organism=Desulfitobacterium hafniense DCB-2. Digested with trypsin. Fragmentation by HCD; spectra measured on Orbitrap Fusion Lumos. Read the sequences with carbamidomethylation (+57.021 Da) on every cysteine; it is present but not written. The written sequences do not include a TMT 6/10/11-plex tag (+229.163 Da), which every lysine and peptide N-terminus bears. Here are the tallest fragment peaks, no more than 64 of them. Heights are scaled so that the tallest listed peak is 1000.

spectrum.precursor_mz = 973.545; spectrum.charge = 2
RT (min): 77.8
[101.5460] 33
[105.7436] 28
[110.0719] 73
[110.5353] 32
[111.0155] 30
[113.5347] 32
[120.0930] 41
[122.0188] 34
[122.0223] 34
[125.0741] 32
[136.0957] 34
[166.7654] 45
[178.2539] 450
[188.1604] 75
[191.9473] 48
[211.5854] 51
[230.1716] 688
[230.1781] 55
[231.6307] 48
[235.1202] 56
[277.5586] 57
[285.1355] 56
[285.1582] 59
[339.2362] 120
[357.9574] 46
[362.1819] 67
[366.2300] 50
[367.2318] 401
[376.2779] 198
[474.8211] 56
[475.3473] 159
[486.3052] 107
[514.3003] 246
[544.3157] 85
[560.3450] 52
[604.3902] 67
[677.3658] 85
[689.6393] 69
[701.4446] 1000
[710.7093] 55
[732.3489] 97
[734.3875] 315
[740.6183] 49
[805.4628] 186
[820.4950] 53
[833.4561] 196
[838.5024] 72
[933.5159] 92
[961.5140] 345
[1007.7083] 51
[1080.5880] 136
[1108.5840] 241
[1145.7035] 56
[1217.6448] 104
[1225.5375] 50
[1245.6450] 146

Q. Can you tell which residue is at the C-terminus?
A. Lysine (K)

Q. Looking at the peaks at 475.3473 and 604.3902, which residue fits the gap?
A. With a residue mass of 129.0426, glutamate (E) matches the gap of 129.0429.

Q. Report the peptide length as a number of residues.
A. The peptide is 12 residues long.

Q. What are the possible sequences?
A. HFYGVQFHPEVK - 0.99

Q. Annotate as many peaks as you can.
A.
701.4446 → y4
230.1716 → intact tag
367.2318 → b1
961.5140 → b6
734.3875 → b4
514.3003 → b2
1108.5840 → b7
376.2779 → y1
833.4561 → b5
805.4628 → a5
475.3473 → y2
1245.6450 → b8
1080.5880 → a7
339.2362 → a1
486.3052 → a2
1217.6448 → a8
933.5159 → a6
677.3658 → b3
110.0719 → imm(H)
838.5024 → y5
604.3902 → y3
285.1582 → internal GVQ
285.1355 → internal FH
235.1202 → internal HP
820.4950 → y5-H2O

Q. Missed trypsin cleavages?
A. Missed sites: 0.

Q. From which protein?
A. GMP synthase [glutamine-hydrolyzing] (guaA, B8FNW7), residues 162 to 173.

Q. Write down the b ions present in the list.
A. b1, b2, b3, b4, b5, b6, b7 and b8.